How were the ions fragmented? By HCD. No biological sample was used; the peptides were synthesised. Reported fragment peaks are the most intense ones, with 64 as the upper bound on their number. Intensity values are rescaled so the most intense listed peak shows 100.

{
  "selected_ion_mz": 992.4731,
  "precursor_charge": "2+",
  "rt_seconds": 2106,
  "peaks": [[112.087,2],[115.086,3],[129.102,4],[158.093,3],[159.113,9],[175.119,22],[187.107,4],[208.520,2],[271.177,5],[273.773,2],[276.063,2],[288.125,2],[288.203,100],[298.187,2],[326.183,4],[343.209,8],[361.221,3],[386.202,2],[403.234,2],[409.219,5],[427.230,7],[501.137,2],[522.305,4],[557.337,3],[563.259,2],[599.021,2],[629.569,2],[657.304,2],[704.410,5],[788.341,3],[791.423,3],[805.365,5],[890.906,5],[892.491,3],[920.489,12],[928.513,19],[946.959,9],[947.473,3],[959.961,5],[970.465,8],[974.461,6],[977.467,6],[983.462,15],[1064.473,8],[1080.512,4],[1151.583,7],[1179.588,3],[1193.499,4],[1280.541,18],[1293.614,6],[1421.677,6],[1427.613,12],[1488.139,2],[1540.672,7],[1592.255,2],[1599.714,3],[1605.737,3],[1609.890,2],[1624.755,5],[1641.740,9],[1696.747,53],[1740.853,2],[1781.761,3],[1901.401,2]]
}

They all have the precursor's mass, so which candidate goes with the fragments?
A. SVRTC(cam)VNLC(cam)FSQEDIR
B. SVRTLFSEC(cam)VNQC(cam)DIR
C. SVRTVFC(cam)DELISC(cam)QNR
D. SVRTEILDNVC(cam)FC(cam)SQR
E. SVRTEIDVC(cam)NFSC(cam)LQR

B
b and y ions that find a matching peak: 8 for A, 21 for B, 5 for C, 5 for D and 5 for E.

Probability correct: 99%
What each peak is:
- imm R-NH3, 112.087
- y1-NH3, 158.093
- a2, 159.113
- y1, 175.119
- b2, 187.107
- y2-NH3, 271.177
- int(C(cam)D), 276.063
- y2, 288.203
- b3-NH3, 326.183
- b3, 343.209
- y3-NH3, 386.202
- y3, 403.234
- b4-NH3, 427.230
- b5, 557.337
- y4, 563.259
- b6, 704.410
- y6-NH3, 788.341
- y6, 805.365
- y14-NH3^2, 890.906
- a8, 892.491
- b8, 920.489
- prec-H2O^2, 983.462
- y8, 1064.473
- b9, 1080.512
- a10, 1151.583
- b10, 1179.588
- y9, 1193.499
- y10, 1280.541
- b11, 1293.614
- b12, 1421.677
- y11, 1427.613
- y12, 1540.672
- y13, 1641.740
- b14, 1696.747